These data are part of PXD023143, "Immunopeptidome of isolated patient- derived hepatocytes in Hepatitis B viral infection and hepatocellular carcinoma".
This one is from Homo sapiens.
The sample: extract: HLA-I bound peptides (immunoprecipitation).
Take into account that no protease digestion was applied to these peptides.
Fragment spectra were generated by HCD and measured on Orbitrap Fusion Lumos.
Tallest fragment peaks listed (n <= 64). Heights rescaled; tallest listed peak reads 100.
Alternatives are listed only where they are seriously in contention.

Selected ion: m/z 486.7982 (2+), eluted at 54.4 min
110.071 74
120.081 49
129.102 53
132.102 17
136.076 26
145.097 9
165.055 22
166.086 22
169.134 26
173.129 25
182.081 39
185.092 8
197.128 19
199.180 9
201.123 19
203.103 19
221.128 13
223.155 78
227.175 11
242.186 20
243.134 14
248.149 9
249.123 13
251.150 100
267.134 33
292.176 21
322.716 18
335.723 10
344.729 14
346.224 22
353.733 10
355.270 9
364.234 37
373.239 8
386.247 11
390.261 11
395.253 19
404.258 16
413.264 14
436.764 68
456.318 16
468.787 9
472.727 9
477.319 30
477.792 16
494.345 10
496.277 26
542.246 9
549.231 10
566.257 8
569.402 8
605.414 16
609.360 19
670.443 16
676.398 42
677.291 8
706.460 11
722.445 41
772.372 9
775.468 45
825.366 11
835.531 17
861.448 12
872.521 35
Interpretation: HLILKTTF
Estimated probability: 0.99
Calculated mass: 971.5804 Da
Error: +1.5 ppm
Matched intensity: 52%
Backbone bonds with an ion: 7 of 7
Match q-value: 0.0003
Ion assignments:
- imm H, 110.071
- imm F, 120.081
- y1, 166.086
- TT-H2O internal, 185.092
- LI-CO internal, 199.180
- TT internal, 203.103
- a2, 223.155
- LI internal, 227.175
- LK internal, 242.186
- y2-H2O, 249.123
- b2, 251.150
- y2, 267.134
- b6-H2O++, 344.729
- b3-H2O, 346.224
- b6++, 353.733
- ILK internal, 355.270
- b3, 364.234
- b7-H2O++, 395.253
- b7++, 404.258
- ILKT internal, 456.318
- b4, 477.319
- p-H2O++, 477.792
- y4, 496.277
- b5, 605.414
- y5, 609.360
- b6, 706.460
- y6, 722.445
- y7, 835.531